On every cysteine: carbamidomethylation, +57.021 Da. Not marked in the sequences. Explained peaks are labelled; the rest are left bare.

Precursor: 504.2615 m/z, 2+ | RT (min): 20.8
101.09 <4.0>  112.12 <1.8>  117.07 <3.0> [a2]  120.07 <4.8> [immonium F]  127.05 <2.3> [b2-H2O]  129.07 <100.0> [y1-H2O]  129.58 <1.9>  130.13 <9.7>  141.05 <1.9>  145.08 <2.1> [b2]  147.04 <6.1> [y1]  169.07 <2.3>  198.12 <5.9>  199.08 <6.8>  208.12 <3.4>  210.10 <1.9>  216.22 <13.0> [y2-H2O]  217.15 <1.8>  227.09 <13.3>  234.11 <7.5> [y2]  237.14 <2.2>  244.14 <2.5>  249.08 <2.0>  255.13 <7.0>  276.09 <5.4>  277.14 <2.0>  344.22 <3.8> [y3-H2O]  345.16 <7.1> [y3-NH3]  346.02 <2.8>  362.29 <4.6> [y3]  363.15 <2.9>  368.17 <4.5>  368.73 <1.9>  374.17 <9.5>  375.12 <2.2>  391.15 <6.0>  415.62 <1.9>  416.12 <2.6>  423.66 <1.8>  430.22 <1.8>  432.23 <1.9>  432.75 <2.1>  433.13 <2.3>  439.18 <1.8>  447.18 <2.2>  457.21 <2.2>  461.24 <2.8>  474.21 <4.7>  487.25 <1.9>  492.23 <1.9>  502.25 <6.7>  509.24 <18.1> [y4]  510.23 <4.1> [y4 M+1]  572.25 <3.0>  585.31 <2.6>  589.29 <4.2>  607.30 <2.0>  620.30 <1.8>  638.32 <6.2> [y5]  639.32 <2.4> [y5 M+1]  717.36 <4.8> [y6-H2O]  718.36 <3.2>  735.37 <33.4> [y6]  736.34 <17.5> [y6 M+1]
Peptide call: GSKPEFQSK 99%
Molecular formula: C44H70N12O15; Intensity explained: 60%; Bonds covered: 7 of 8; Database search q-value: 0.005; Protein's organism: Chlamydomonas reinhardtii; Precursor neutral mass: 1006.508 Da; Residues the ladder does not order: G1-S2

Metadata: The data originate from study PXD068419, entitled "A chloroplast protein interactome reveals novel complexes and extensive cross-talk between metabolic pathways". Taxonomy: Chlamydomonas reinhardtii. The protease here was trypsin. Recorded on Orbitrap Fusion Lumos. MS2 resolution: low (0.5 m/z tolerance).